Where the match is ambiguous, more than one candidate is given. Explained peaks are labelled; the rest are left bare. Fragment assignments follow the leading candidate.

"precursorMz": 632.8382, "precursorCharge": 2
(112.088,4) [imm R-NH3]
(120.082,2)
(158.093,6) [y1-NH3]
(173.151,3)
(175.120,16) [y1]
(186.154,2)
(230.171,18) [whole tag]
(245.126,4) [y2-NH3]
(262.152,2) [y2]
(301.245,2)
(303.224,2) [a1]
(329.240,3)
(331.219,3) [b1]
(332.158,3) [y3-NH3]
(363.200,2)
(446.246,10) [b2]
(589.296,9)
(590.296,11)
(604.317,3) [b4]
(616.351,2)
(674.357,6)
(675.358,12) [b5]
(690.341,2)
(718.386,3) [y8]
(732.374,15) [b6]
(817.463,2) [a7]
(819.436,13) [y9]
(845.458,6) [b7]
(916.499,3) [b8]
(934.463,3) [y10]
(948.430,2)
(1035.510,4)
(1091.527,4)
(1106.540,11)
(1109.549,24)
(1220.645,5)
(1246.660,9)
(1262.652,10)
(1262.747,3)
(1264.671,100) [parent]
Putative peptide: [+229.1629]-TDTGAGIASSR
Probability: 99%
Next best: -
Modifications: a TMT 6/10/11-plex tag on the N-terminus
Molecular formula: C48[13C]4H90N15[15N]O20
Matched intensity: 66%
Backbone bonds with an ion: 10 of 10
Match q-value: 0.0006

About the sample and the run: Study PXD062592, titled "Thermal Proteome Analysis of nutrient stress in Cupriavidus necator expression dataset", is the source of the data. Sample source (organism): Cupriavidus necator H16. The sample: strain: H16; material: cells. Protease for the digest: trypsin. Measurements were performed with Q Exactive as the instrument. Fragment peaks have been charge-reduced to 1+ wherever their charge could be determined.